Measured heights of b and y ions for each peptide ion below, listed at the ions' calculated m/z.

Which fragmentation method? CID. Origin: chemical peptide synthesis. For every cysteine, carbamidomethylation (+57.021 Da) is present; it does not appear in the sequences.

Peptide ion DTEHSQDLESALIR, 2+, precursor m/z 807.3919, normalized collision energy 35
288.203(320)(y2) 346.124(41)(b3)
401.245(840)(y7^2+) 401.287(840)(y3)
472.324(849)(y4) 483.183(1953)(b4)
559.356(3989)(y5) 566.304(37)(y10^2+)
570.215(1562)(b5) 607.252(118)(b11^2+)
634.833(9824)(y11^2+) 688.399(2483)(y6)
698.274(1267)(b6) 699.355(997)(y12^2+)
749.878(5024)(y13^2+) 801.483(3472)(y7)
813.301(905)(b7) 916.510(3894)(y8)
926.385(1296)(b8) 1044.568(3872)(y9)
1055.428(2217)(b9) 1131.600(10000)(y10)
1142.460(553)(b10) 1213.497(600)(b11)
1268.659(967)(y11) 1326.581(789)(b12)
1397.702(82)(y12) 1439.665(1027)(b13)

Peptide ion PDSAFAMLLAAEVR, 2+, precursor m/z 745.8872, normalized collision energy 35
213.087(349)(b2) 274.187(1292)(y2)
300.119(924)(b3) 371.156(991)(b4)
386.240(251)(y7^2+) 403.230(2240)(y3)
474.267(5654)(y4) 487.279(192)(y9^2+)
518.225(1979)(b5) 545.304(10000)(y5)
589.262(2615)(b6) 596.331(222)(y11^2+)
658.388(8247)(y6) 697.361(487)(y13^2+)
720.302(2891)(b7) 771.472(5942)(y7)
833.386(4263)(b8) 902.513(6567)(y8)
946.470(5264)(b9) 973.550(7124)(y9)
1017.507(3772)(b10) 1088.544(1757)(b11)
1120.618(3870)(y10) 1191.655(547)(y11)
1217.587(1163)(b12) 1278.688(1512)(y12)
1316.656(1382)(b13) 1393.714(263)(y13)

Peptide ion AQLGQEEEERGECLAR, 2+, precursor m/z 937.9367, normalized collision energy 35
313.187(410)(b3) 359.240(436)(y3)
370.208(748)(b4) 495.743(2012)(y8^2+)
498.267(439)(b5) 519.271(6709)(y4)
560.264(1985)(y9^2+) 585.773(168)(b10^2+)
614.284(660)(b11^2+) 624.786(4890)(y10^2+)
627.310(646)(b6) 648.313(784)(y5)
678.805(243)(b12^2+) 689.307(966)(y11^2+)
705.335(10000)(y6) 753.336(861)(y12^2+)
756.352(822)(b7) 758.820(209)(b13^2+)
781.847(2817)(y13^2+) 815.362(421)(b14^2+)
838.389(4551)(y14^2+) 850.881(552)(b15^2+)
861.436(3579)(y7) 885.395(1703)(b8)
902.418(718)(y15^2+) 990.479(4146)(y8)
1014.437(807)(b9) 1119.521(1874)(y9)
1170.539(3945)(b10) 1227.560(798)(b11)
1248.564(894)(y10) 1356.603(6416)(b12)
1377.606(78)(y11) 1505.665(14)(y12)
1516.633(383)(b13) 1562.686(91)(y13)
1629.717(742)(b14) 1675.770(51)(y14)
1700.754(3447)(b15)

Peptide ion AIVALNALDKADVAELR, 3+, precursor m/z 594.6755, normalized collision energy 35
175.119(32)(y1) 185.128(422)(b2)
209.126(5)(y3^2+) 284.197(417)(b3)
288.203(561)(y2) 294.179(277)(y5^2+)
351.693(215)(y6^2+) 355.234(376)(b4)
387.211(24)(y7^2+) 417.246(1853)(y3)
451.259(142)(y8^2+) 468.318(646)(b5)
488.283(5522)(y4) 505.306(2556)(b10^2+)
508.772(216)(y9^2+) 540.824(2119)(b11^2+)
565.314(364)(y10^2+) 582.361(251)(b6)
587.351(1331)(y5) 598.338(1034)(b12^2+)
600.833(66)(y11^2+) 647.872(5864)(b13^2+)
653.398(209)(b7) 657.854(1260)(y12^2+)
683.390(2544)(b14^2+) 702.378(2786)(y6)
714.396(1698)(y13^2+) 747.912(711)(b15^2+)
749.915(3306)(y14^2+) 766.482(270)(b8)
773.415(235)(y7) 799.449(10000)(y15^2+)
804.454(391)(b16^2+) 855.991(10)(y16^2+)
881.509(333)(b9) 901.510(15)(y8)
1009.604(321)(b10) 1016.537(8)(y9)
1080.641(206)(b11) 1129.621(2)(y10)
1195.668(1101)(b12) 1294.737(26)(b13)

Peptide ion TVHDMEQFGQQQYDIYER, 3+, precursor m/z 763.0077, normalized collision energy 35
227.108(109)(b4^2+) 234.116(41)(y3^2+)
290.658(76)(y4^2+) 304.162(1088)(y2)
338.182(429)(b3) 348.172(161)(y5^2+)
357.150(181)(b6^2+) 421.179(540)(b7^2+)
429.703(371)(y6^2+) 453.209(304)(b4)
467.225(6807)(y3) 493.733(515)(y7^2+)
494.713(1172)(b8^2+) 523.224(726)(b9^2+)
557.762(3440)(y8^2+) 580.309(2520)(y4)
584.250(931)(b5) 587.253(3235)(b10^2+)
621.791(806)(y9^2+) 650.302(3799)(y10^2+)
651.283(5742)(b11^2+) 695.336(6274)(y5)
713.292(1411)(b6) 715.312(10000)(b12^2+)
723.836(5107)(y11^2+) 796.844(7900)(b13^2+)
841.351(4260)(b7) 852.387(1154)(y13^2+)
854.357(2710)(b14^2+) 858.399(9146)(y6)
917.907(369)(y14^2+) 986.458(5869)(y7)
988.419(4988)(b8) 1043.950(631)(y16^2+)
1045.441(1979)(b9) 1056.952(1064)(b17^2+)
1093.484(243)(y17^2+) 1114.516(3848)(y8)
1173.499(2656)(b10) 1242.575(267)(y9)
1299.596(604)(y10) 1301.558(1102)(b11)
1446.665(197)(y11) 1820.791(18)(b15)

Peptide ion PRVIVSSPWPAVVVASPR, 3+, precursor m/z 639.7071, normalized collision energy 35
215.624(78)(y4^2+) 233.660(98)(b4^2+)
254.161(195)(b2) 265.158(56)(y5^2+)
272.172(945)(y2) 283.195(95)(b5^2+)
353.230(164)(b3) 359.204(5454)(y3)
364.227(167)(y7^2+) 370.227(90)(b7^2+)
418.753(521)(b8^2+) 430.241(3987)(y4)
448.272(6899)(y9^2+) 466.314(612)(b4)
511.793(3274)(b9^2+) 529.309(4749)(y5)
541.311(369)(y10^2+) 560.319(1858)(b10^2+)
565.382(1025)(b5) 589.838(2365)(y11^2+)
595.838(2798)(b11^2+) 628.378(5381)(y6)
633.354(312)(y12^2+) 645.372(1323)(b12^2+)
652.414(276)(b6) 676.870(353)(y13^2+)
694.906(7109)(b13^2+) 726.404(401)(y14^2+)
727.446(2236)(y7) 739.446(1646)(b7)
744.440(5723)(b14^2+) 779.959(10000)(b15^2+)
782.946(149)(y15^2+) 798.483(985)(y8)
823.475(2800)(b16^2+) 832.480(249)(y16^2+)
836.499(481)(b8) 895.536(5283)(y9)
910.531(284)(y17^2+) 1022.578(5586)(b9)
1081.615(216)(y10) 1119.631(17)(b10)
1178.668(123)(y11) 1190.668(200)(b11)
1265.700(8)(y12) 1289.736(180)(b12)
1388.805(4)(b13)

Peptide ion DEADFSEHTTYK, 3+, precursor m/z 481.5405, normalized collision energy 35
147.113(9)(y1) 245.077(1229)(b2)
310.176(21)(y2) 316.114(173)(b3)
325.169(27)(y5^2+) 389.690(90)(y6^2+)
411.224(23)(y3) 431.141(133)(b4)
433.206(359)(y7^2+) 466.175(39)(b8^2+)
506.740(1010)(y8^2+) 512.271(42)(y4)
564.254(2052)(y9^2+) 567.223(14)(b10^2+)
578.209(31)(b5) 599.772(10000)(y10^2+)
649.330(46)(y5) 664.294(93)(y11^2+)
665.241(23)(b6) 778.373(21)(y6)
794.284(5)(b7) 865.405(25)(y7)
1012.473(9)(y8) 1133.438(2)(b10)

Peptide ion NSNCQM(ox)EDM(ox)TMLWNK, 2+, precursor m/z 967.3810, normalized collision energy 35
316.125(832)(b3) 447.235(7510)(y3)
470.225(952)(y7^2+) 476.156(1225)(b4)
560.319(10000)(y4) 592.260(1892)(y9^2+)
604.214(1837)(b5) 691.360(6172)(y5)
751.250(1617)(b6) 792.407(3333)(y6)
809.822(2054)(y12^2+) 866.844(6099)(y13^2+)
880.292(2068)(b7) 939.443(6792)(y7)
995.319(1686)(b8) 1054.470(3452)(y8)
1142.355(1125)(b9) 1183.512(2788)(y9)
1243.402(2028)(b10) 1330.548(5522)(y10)
1374.443(1637)(b11) 1458.606(2413)(y11)
1487.527(2778)(b12) 1618.637(341)(y12)
1673.606(2766)(b13) 1787.649(622)(b14)

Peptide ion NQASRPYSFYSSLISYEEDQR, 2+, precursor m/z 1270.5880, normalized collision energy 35
401.178(464)(b4) 418.204(1725)(y3)
547.247(4910)(y4) 557.279(4219)(b5)
620.296(38)(y10^2+) 654.332(520)(b6)
676.290(1954)(y5) 694.815(98)(b12^2+)
745.344(254)(y12^2+) 751.357(116)(b13^2+)
817.395(1216)(b7) 839.353(2432)(y6)
851.415(176)(b15^2+) 904.427(1108)(b8)
926.385(8711)(y7) 932.947(29)(b16^2+)
943.926(926)(y15^2+) 992.452(731)(y16^2+)
997.468(406)(b17^2+) 1039.469(4463)(y8)
1051.496(2534)(b9) 1061.990(1249)(b18^2+)
1114.019(1663)(y18^2+) 1119.503(362)(b19^2+)
1152.553(2949)(y9) 1183.532(250)(b20^2+)
1214.559(3452)(b10) 1239.585(4438)(y10)
1301.591(1920)(b11) 1326.617(4705)(y11)
1388.623(2037)(b12) 1489.681(2910)(y12)
1501.707(3916)(b13) 1614.791(10000)(b14)
1636.749(2512)(y13) 1701.823(2357)(b15)
1723.781(2169)(y14) 1864.886(1633)(b16)
1886.844(185)(y15) 1983.897(9023)(y16)
1993.929(5762)(b17)

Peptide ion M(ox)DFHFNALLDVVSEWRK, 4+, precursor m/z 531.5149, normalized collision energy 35
245.150(427)(y3^2+) 263.070(320)(b2)
268.817(77)(y6^3+) 274.102(251)(b4^2+)
303.214(138)(y2) 309.672(52)(y4^2+)
340.182(188)(y8^3+) 347.636(316)(b5^2+)
353.188(730)(y5^2+) 377.877(1074)(y9^3+)
402.722(787)(y6^2+) 404.658(1229)(b6^2+)
410.138(275)(b3) 415.571(739)(y10^3+)
439.250(331)(y11^3+) 440.176(1725)(b7^2+)
452.256(2886)(y7^2+) 477.265(173)(y12^3+)
489.293(941)(y3) 496.718(748)(b8^2+)
509.769(5972)(y8^2+) 526.288(75)(y13^3+)
547.197(767)(b4) 553.260(370)(b9^2+)
566.311(10000)(y9^2+) 571.974(1251)(y14^3+)
610.774(1035)(b10^2+) 618.336(539)(y4)
622.854(5601)(y10^2+) 658.372(4260)(y11^2+)
659.339(4438)(y16^3+) 659.649(4438)(b16^3+)
660.308(2345)(b11^2+) 694.265(120)(b5)
705.368(2124)(y5) 709.842(91)(b12^2+)
715.394(2659)(y12^2+) 753.358(115)(b13^2+)
788.928(1110)(y13^2+) 804.436(386)(y6)
808.308(299)(b6) 817.880(159)(b14^2+)
857.457(154)(y14^2+) 879.345(1096)(b7)
903.505(106)(y7) 988.505(8)(y16^2+)
992.429(311)(b8) 1018.532(59)(y8)
1105.514(18)(b9) 1131.616(9)(y9)
1220.541(75)(b10) 1244.700(5)(y10)
1319.609(28)(b11)